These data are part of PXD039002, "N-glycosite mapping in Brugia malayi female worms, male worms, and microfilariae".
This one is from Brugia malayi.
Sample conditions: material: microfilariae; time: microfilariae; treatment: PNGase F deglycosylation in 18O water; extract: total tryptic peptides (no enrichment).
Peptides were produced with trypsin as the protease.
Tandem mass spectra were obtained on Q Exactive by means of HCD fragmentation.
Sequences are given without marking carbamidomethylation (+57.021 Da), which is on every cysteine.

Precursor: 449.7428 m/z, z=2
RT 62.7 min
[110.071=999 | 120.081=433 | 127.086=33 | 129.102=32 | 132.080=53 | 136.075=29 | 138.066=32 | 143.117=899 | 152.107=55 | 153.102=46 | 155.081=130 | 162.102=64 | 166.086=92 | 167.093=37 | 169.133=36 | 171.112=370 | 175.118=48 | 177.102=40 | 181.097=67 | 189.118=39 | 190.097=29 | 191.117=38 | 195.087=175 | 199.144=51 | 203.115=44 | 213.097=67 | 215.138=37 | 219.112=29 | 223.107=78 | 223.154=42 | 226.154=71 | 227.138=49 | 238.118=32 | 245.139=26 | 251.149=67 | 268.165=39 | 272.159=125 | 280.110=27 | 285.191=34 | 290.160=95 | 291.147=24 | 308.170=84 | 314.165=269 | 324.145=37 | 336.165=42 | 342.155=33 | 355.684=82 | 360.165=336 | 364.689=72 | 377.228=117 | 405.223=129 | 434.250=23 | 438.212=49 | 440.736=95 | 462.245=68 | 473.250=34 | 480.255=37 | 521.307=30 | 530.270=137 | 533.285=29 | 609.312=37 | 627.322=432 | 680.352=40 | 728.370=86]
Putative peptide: GLTPGLHGF, 0.99
Intensity explained: 78%
Cleavages seen: 7 of 8
Order not fixed by the main ion series: G1-L2
Fragment ions:
[110.071=999 = imm. H | 120.081=433 = imm. F | 127.086=33 = internal PG-CO | 129.102=32 = none | 132.080=53 = none | 136.075=29 = none | 138.066=32 = none | 143.117=899 = a2 | 152.107=55 = none | 153.102=46 = b2-H2O | 155.081=130 = internal PG | 162.102=64 = none | 166.086=92 = y1 | 167.093=37 = internal HG-CO | 169.133=36 = none | 171.112=370 = b2 | 175.118=48 = none | 177.102=40 = none | 181.097=67 = none | 189.118=39 = none | 190.097=29 = none | 191.117=38 = none | 195.087=175 = internal HG | 199.144=51 = none | 203.115=44 = none | 213.097=67 = none | 215.138=37 = internal LT | 219.112=29 = none | 223.107=78 = y2 | 223.154=42 = internal LH-CO | 226.154=71 = none | 227.138=49 = none | 238.118=32 = none | 245.139=26 = none | 251.149=67 = internal LH | 268.165=39 = internal PGL | 272.159=125 = b3 | 280.110=27 = none | 285.191=34 = none | 290.160=95 = none | 291.147=24 = none | 308.170=84 = internal GLH | 314.165=269 = y6²⁺ | 324.145=37 = none | 336.165=42 = none | 342.155=33 = y3-H2O | 355.684=82 = y7-H2O²⁺ | 360.165=336 = y3 | 364.689=72 = y7²⁺ | 377.228=117 = none | 405.223=129 = internal PGLH | 434.250=23 = none | 438.212=49 = none | 440.736=95 = p-H2O²⁺ | 462.245=68 = internal PGLHG | 473.250=34 = y4 | 480.255=37 = none | 521.307=30 = b6-H2O | 530.270=137 = y5 | 533.285=29 = none | 609.312=37 = none | 627.322=432 = y6 | 680.352=40 = none | 728.370=86 = y7]